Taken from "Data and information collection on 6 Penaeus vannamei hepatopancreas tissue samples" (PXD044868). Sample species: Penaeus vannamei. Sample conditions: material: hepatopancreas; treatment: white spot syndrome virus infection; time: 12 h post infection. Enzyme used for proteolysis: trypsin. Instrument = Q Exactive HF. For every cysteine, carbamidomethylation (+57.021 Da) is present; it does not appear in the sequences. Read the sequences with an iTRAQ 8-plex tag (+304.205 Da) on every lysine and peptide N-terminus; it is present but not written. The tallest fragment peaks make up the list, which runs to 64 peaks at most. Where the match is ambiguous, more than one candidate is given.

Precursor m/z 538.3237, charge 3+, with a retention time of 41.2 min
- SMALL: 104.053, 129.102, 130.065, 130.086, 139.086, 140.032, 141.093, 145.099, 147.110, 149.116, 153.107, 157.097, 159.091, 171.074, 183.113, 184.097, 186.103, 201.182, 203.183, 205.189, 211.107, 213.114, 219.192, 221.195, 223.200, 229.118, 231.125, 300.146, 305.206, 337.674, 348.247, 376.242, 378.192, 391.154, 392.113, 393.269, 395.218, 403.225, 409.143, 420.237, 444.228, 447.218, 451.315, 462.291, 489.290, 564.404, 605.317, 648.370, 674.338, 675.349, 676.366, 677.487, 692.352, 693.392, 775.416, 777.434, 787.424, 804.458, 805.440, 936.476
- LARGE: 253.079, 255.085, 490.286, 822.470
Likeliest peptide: DNASLMLIK (0.90)
Mods: only the fixed ones; Formula: C57[13C]14H125N17[15N]2O20S; Calculated mass: 1611.9479 Da; Precursor mass error: +0.8 ppm; Matched intensity: 12%; Backbone bonds with an ion: 7 of 8; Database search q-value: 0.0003; Protein's organism: Penaeus vannamei; Order taken from the database: N2-A3
Marked peaks:
451.315 → y(1)
564.404 → y(2)
677.487 → y(3)
420.237 → b(1)
605.317 → b(3)
692.352 → b(4)
805.440 → b(5)
936.476 → b(6)
674.338 → b(4)-H2O
787.424 → b(5)-H2O
104.053 → immonium M